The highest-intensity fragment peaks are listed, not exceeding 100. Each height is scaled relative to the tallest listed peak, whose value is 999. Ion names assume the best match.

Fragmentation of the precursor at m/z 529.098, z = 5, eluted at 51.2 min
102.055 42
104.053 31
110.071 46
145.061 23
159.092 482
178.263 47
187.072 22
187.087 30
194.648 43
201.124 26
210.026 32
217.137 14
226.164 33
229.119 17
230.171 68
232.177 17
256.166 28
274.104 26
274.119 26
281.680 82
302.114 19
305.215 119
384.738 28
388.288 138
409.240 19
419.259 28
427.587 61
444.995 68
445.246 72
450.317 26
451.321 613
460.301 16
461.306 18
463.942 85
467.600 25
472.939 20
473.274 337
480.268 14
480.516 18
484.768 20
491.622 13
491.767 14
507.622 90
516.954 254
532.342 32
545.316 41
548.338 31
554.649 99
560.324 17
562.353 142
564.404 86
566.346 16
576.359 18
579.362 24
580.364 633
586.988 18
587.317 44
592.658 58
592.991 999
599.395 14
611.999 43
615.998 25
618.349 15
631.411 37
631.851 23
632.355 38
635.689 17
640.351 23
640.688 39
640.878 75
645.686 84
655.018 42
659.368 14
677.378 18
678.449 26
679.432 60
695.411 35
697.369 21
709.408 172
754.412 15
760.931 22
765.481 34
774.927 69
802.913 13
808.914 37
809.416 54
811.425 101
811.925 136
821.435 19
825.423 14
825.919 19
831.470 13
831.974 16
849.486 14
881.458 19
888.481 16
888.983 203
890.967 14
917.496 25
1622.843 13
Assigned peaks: imm(E) at 102.06 | imm(M) at 104.05 | imm(H) at 110.07 | imm(W) at 159.09 | int(ID-CO) at 201.12 | y1++ at 226.16 | int(ID) at 229.12 | int(DW-CO) at 274.12 | y2-H2O++ at 281.68 | int(DW) at 302.11 | intact tag at 305.22 | b5+++ at 427.59 | y1 at 451.32 | b6+++ at 473.27 | b7+++ at 516.95 | b8+++ at 554.65 | y2-H2O at 562.35 | b4++ at 576.36 | y2 at 580.36 | b9+++ at 592.99 | b5++ at 640.88 | b10+++ at 655.02 | y3 at 679.43 | b6++ at 709.41 | b7++ at 774.93 | b8++ at 831.47 | b8++ isotope at 831.97 | b9++ at 888.98
ID: (tmtpro)-RK(tmtpro)EEEHMIDWVEK(tmtpro)
Est. probability: 99%
Modified residues: a TMTpro tag on the N-terminus, a TMTpro tag on K2 and a TMTpro tag on K13
Theoretical neutral mass: 2640.4515 Da
Bond coverage: 9 of 12
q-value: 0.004
Protein match: ATP synthase peripheral stalk subunit b, mitochondrial (Atp5pb, Q9CQQ7)
Protein positions: 209-221
Protein's organism: Mus musculus
Residues the ladder does not order: R1-E4

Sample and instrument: The specimen is from Mus musculus. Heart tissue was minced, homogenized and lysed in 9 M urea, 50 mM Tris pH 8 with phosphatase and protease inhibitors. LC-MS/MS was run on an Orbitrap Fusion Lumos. The proteins were cleaved with trypsin. Spectra were acquired by HCD fragmentation; the instrument was Orbitrap Fusion Lumos.